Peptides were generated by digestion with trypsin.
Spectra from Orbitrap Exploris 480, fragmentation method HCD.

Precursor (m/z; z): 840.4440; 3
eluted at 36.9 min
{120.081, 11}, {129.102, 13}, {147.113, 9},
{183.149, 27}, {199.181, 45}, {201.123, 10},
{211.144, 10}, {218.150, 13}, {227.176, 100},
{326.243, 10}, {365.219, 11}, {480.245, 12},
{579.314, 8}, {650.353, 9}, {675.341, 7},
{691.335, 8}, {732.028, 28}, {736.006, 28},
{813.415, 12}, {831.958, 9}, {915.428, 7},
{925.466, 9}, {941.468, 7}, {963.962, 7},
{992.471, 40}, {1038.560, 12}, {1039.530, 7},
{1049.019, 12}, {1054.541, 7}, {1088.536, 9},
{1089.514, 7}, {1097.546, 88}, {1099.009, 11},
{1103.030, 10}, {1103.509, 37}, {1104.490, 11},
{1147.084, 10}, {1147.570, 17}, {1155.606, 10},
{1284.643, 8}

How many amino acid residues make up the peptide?
23 amino acid residues.

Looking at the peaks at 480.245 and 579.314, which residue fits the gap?
That is a gap of 99.069, so it matches valine (V) (residue mass 99.068).

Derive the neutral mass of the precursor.
Computed: 2518.310 Da. Method: (m/z − 1.00728) × 3.

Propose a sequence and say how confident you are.
ILVPIGTSTESHETLQYAVDFAK
Confidence: 0.99

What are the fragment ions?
{"imm. F": 120.081, "y(1)-H2O": 129.102, "y(1)": 147.113, "internal PI-CO": 183.149, "a(2)": 199.181, "y(2)-NH3": 201.123, "internal PI": 211.144, "y(2)": 218.150, "b(2)": 227.176, "b(3)": 326.243, "y(3)": 365.219, "y(4)": 480.245, "y(5)": 579.314, "y(6)": 650.353, "y(20)+++": 732.028, "y(7)": 813.415, "y(8)": 941.468, "y(17)++": 963.962, "y(18)++": 992.471, "y(19)++": 1049.019, "y(20)-H2O++": 1088.536, "y(20)++": 1097.546, "y(21)++": 1147.084, "y(10)": 1155.606, "y(11)": 1284.643}